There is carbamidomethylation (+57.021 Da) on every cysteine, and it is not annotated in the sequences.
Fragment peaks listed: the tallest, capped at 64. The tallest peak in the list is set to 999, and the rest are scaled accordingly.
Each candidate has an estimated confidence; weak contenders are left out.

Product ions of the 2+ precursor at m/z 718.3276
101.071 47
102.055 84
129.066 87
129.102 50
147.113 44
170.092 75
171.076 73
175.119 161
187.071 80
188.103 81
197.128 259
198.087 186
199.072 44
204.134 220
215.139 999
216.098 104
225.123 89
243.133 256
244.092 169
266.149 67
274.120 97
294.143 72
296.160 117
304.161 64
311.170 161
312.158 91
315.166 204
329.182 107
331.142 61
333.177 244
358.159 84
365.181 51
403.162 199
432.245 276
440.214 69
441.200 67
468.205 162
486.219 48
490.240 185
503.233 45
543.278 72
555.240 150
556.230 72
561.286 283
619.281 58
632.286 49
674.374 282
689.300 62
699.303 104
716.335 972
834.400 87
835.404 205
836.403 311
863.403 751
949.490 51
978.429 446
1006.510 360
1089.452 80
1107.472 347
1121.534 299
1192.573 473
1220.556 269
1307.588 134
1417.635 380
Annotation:
a1	101.071
Imm-E	102.055
y1	175.119
a2	188.103
b2-H2O	198.087
b2-NH3	199.072
b2	216.098
y2	304.161
b3-H2O	311.170
b3-NH3	312.158
b3	329.182
int. LED	358.159
b4-H2O	440.214
b4-NH3	441.200
y3	490.240
b5-H2O	555.240
b5-NH3	556.230
y4	619.281
y5-NH3	699.303
y5	716.335
y6	863.403
y7	978.429
y8-H2O	1089.452
y8	1107.472
y9	1220.556
y10	1307.588
Peptide: QSLEDFPEWER, probability 0.99
Chemical formula: C64H90N16O22
Calculated mass: 1434.6416 Da
Share of listed intensity explained: 41%
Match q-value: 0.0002
Measured neutral mass: 1434.641 Da
Order taken from the database: none

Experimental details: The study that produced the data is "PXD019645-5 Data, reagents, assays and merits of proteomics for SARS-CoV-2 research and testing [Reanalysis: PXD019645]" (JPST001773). Protein digestion was performed with trypsin. Mass spectrometer: Orbitrap Fusion Lumos.